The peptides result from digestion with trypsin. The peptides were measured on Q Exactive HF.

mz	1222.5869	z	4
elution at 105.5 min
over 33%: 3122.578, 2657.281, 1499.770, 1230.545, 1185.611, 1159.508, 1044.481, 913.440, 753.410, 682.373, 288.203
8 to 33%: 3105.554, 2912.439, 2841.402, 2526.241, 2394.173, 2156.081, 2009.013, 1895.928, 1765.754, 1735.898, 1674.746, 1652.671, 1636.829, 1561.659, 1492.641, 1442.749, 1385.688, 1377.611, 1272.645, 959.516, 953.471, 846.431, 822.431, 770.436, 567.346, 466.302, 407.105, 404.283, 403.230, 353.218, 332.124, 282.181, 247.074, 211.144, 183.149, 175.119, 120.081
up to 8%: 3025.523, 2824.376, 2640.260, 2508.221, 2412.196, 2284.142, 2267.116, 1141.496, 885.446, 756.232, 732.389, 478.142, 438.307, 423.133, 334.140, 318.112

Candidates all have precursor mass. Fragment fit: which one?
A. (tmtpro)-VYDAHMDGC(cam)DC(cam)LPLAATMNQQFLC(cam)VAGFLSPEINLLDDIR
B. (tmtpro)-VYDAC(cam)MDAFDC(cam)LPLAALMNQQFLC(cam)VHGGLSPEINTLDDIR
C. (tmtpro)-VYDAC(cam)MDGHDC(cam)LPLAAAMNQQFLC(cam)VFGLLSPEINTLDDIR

B, i.e. (tmtpro)-VYDAC(cam)MDAFDC(cam)LPLAALMNQQFLC(cam)VHGGLSPEINTLDDIR. Matched b and y ion counts: 7 for A, 36 for B and 15 for C.

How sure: firm
Annotated peaks: y1 at 175.119, y2 at 288.203, y3 at 403.230, y6 at 732.389, y7 at 846.431, y8 at 959.516, y10 at 1185.611, y11 at 1272.645, y13 at 1442.749, y14 at 1499.770, y15 at 1636.829, y16 at 1735.898, y17 at 1895.928, y18 at 2009.013, y19 at 2156.081, y20 at 2284.142, y21 at 2412.196, y22 at 2526.241, y23 at 2657.281, y24(2+) at 1385.688, y25 at 2841.402, y26 at 2912.439, y27 at 3025.523, y28 at 3122.578, b1 at 404.283, b2 at 567.346, b3 at 682.373, b4 at 753.410, b5 at 913.440, b6 at 1044.481, b7 at 1159.508, b8 at 1230.545, b9 at 1377.611, b10 at 1492.641, b11 at 1652.671, b12 at 1765.754, y20-17 at 2267.116, y21-18 at 2394.173, y22-18 at 2508.221, y23-17 at 2640.260, y25-17 at 2824.376, y28-17 at 3105.554, b7-18 at 1141.496, a5 at 885.446, internal LP-28 at 183.149, internal LP at 211.144, internal MD at 247.074, internal PLA at 282.181, internal MDA at 318.112, internal DAF at 334.140, internal PLAA at 353.218, internal C(cam)MD at 407.105, internal FDC(cam) at 423.133, internal PLAAL at 466.302, internal DAC(cam)M at 478.142, immonium F at 120.081